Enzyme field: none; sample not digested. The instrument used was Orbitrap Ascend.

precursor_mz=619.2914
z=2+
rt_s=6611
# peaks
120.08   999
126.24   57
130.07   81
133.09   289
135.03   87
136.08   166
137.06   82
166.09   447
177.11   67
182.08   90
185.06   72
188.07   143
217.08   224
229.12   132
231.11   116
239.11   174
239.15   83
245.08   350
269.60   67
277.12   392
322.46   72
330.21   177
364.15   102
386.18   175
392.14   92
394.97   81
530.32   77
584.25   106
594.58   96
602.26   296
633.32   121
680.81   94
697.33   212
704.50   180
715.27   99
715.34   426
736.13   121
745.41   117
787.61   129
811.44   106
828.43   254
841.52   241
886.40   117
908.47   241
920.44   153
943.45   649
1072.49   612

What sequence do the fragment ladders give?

The precursor appears at m/z 619.2914 with charge 2+; its neutral mass is 1236.568 Da.

The b ladder begins at 1.007 (a proton) and is read from the N-terminus:
b2 239.11: +238.10 = a mass that would fit H + T
b3 386.18: +147.07 = F
b5 602.26: +216.08 = a mass that would fit C + L/I, or D + T, or E + S
b6 715.34: +113.08 = L/I
b7 828.43: +113.09 = L/I
b8 943.45: +115.02 = D
b9 1072.49: +129.04 = E
Delta mass, final b ion to full peptide (MH+ minus water): 147.07 = F

From these steps alone: (238.10 Da)F(216.08 Da)LLDEF. L stands for leucine or isoleucine, which have the same mass.

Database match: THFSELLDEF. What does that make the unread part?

Gap 238.10 -> TH (238.107)
Gap 216.08 -> SE (216.075)
Whole peptide: calculated 1236.566 Da, measured 1236.568.

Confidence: 0.99
Peak labels:
immonium F 120.08
y1+ 166.09
int. SE 217.08
int. LD 229.12
b2+ 239.11
int. DE 245.08
y2-H2O+ 277.12
int. FSE 364.15
b3+ 386.18
y3-H2O+ 392.14
b5-H2O+ 584.25
b5+ 602.26
b6-H2O+ 697.33
b6+ 715.34
b7+ 828.43
b8+ 943.45
b9+ 1072.49